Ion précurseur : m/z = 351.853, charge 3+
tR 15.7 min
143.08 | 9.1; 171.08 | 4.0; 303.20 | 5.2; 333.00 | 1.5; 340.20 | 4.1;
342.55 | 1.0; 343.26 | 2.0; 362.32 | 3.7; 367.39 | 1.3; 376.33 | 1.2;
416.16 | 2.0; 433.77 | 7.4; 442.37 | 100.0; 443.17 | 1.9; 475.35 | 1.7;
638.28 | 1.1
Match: GISHDQIQR
Estimated confidence: 0.90
Other candidates: none
Formula: C43H72N16O15
Theoretical neutral mass: 1052.5363 Da
Intensity explained: 81%
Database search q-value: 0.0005
Peak assignments:
143.08  a2
171.08  b2
303.20  y2
442.37  y7++
638.28  b6

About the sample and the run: The protease here was trypsin. Setup: LTQ Orbitrap Velos, CID. Low-resolution MS/MS; allow 0.5 m/z on fragment masses.